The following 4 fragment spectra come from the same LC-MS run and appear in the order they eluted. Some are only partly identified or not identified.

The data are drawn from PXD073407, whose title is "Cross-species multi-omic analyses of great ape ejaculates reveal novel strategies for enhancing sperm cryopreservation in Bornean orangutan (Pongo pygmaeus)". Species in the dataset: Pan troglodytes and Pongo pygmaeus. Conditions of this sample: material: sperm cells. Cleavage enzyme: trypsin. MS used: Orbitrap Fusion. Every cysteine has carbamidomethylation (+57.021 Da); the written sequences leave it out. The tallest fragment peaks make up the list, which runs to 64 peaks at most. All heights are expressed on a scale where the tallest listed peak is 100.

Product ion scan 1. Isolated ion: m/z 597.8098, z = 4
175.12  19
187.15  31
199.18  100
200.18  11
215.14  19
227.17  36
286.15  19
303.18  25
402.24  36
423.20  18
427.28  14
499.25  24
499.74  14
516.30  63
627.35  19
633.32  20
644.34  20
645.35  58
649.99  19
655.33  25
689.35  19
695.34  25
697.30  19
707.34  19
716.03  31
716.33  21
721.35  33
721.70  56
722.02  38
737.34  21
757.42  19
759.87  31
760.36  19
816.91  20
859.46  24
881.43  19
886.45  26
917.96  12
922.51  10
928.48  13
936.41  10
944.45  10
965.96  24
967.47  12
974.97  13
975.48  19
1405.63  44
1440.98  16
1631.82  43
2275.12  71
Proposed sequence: LITINQQWKPIEELQNVQR with a calcium ion in place of two protons (+37.947 Da) (unlocalised) [uncertain, 40%]
Assignments:
199.18,a2
227.17,b2
286.15,y2-NH3
303.18,y2
402.24,y3
499.25,y4-NH3
516.30,y4
644.34,y5
649.99,y15 3+
721.35,y17 3+
757.42,y6
886.45,y7
928.48,b15-NH3 2+
965.96,y15-NH3 2+
1631.82,b13
2275.12,y18

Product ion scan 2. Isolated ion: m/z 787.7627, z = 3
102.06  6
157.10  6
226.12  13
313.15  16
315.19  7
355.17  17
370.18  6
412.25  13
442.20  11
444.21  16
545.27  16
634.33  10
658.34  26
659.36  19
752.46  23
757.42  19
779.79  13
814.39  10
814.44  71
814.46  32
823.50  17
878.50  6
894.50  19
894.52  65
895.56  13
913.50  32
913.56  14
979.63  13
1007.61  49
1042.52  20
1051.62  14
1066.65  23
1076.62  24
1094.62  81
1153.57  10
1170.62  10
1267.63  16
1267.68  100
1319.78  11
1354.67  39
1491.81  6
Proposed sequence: ASRPGGLLAAISPQEVGVLTGPDR [probable, 90%]
Assignments:
102.06,immonium E
157.10,int. VG
313.15,int. SPQ
370.18,y3-NH3
412.25,b9 2+
442.20,int. SPQE
545.27,y5
634.33,y12 2+
658.34,y6
752.46,b8
757.42,y7
814.44,y8
823.50,b9
894.52,b10
913.50,y9
1007.61,b11
1066.65,a12
1076.62,b12-H2O
1094.62,b12
1153.57,y11-NH3
1170.62,y11
1267.68,y12
1354.67,y13

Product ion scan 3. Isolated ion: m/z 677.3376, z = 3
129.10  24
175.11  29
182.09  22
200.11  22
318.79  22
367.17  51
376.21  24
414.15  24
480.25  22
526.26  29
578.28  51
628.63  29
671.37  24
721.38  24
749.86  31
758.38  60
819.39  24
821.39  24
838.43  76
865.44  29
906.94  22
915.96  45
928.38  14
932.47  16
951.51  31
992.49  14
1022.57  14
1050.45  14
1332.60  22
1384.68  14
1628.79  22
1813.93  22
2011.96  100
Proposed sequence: QATTIIADNIIFLSDQTK, carrying a calcium ion in place of two protons (+37.947 Da) at an undetermined site [uncertain, 40%]
Assignments:
129.10,y1-H2O
182.09,b2-H2O
578.28,y5
749.86,y13-NH3 2+
758.38,y13 2+
838.43,y7
865.44,y15 2+
915.96,y16 2+
951.51,y8

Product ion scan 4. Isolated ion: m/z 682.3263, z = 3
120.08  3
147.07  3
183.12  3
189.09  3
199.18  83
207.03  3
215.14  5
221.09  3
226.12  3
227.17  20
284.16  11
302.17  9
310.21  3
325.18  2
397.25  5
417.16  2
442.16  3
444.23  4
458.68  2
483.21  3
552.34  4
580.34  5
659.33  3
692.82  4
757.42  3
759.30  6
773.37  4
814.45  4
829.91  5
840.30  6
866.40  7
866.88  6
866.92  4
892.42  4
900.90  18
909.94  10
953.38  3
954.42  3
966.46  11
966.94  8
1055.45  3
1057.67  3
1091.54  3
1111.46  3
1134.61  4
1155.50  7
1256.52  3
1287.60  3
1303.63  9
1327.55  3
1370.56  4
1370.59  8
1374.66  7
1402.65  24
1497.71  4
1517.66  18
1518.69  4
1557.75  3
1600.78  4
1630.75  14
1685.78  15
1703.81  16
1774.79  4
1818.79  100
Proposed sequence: unassigned